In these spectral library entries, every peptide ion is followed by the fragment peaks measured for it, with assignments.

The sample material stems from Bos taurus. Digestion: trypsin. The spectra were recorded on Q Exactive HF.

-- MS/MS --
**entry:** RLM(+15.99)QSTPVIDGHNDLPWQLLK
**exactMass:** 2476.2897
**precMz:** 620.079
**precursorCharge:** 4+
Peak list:
171.076: 411
175.119: 326
185.091: 190
197.128: 453
215.102: 310
216.134: 228
219.150: 185
221.127: 241
225.098: 302
234.145: 645
235.120: 530
249.123: 298
255.112: 264
260.196: 252 = y2
271.108: 702
288.203: 638
299.101: 876
303.562: 292
307.658: 717 = b5-H2O²⁺
338.181: 223
347.227: 404
358.179: 537 = b6-H2O²⁺
373.277: 218 = y3
383.706: 202
384.200: 182
392.737: 236 = y6²⁺
398.736: 295
412.193: 581
417.228: 663 = b3
424.697: 412
434.252: 229
437.249: 295
454.258: 218
481.257: 230
493.250: 788
506.279: 298
531.347: 258
545.285: 891 = b4
551.294: 254
560.296: 191
564.299: 220
577.266: 191
582.308: 332 = y15³⁺
588.309: 201
594.297: 915
605.667: 697
608.324: 193
609.309: 302
612.352: 213
614.322: 746
632.320: 465 = b5
636.270: 253
659.401: 406
664.819: 383
665.325: 421
669.369: 273 = b6-CH4SO
680.885: 493
686.833: 279
689.334: 247
690.840: 202
691.341: 254
699.350: 306
699.856: 388
700.348: 510
705.365: 257
715.363: 208 = b6-H2O
724.397: 367
724.906: 483
733.367: 989 = b6
735.351: 312
741.371: 360
748.875: 243
756.878: 382
762.350: 247
774.913: 605 = y13²⁺
779.421: 175
780.942: 639
784.473: 942 = y6
796.463: 282
813.406: 181 = b7-NH3
822.415: 441
824.452: 243 = y14²⁺
838.386: 201
847.429: 194 = b15²⁺
848.408: 492
855.423: 218
857.416: 182
864.455: 233 = y15-NH3²⁺
872.974: 999 = y15²⁺
875.452: 222
897.557: 181 = y7
961.471: 501
976.484: 290
1011.557: 335
1045.498: 179
1113.535: 205
1124.638: 340
1126.621: 294 = y9
1223.708: 227
1435.713: 192 = y12
Confidence in the match: 99%

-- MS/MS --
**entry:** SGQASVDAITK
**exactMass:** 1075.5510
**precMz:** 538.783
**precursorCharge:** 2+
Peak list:
84.045: 382 = Q-NH3 immonium
84.081: 353 = K-NH3 immonium
86.097: 912 = L/I immonium
87.056: 86
88.040: 86 = D immonium
89.071: 241
101.071: 924 = Q immonium
107.939: 91
110.072: 205
117.066: 120 = a2
129.102: 544 = y1-H2O
129.112: 112
130.086: 229 = y1-NH3
136.075: 235
145.061: 406 = b2
147.113: 402 = y1
155.081: 167
157.132: 95
159.250: 77
162.087: 124
168.613: 82
175.119: 231
175.970: 88
183.076: 247
183.149: 99
186.086: 164
200.103: 393
201.122: 75
212.972: 234
215.431: 83
226.119: 160
248.159: 299 = y2
258.144: 100 = internal ASV
260.196: 158
271.552: 85
273.118: 327 = b3
299.136: 87
327.130: 108 = b4-NH3
338.181: 112
344.155: 99 = b4
368.199: 91
373.168: 109 = internal ASVD
432.281: 185 = y4
452.087: 85
457.748: 304 = y9-H2O²⁺
482.727: 999
529.262: 100
547.305: 252 = y5
646.368: 213 = y6
676.346: 88
733.412: 466 = y7
739.337: 139
759.852: 126
779.688: 81
804.449: 466 = y8
867.390: 239
876.452: 203
877.469: 113
Confidence in the match: 99%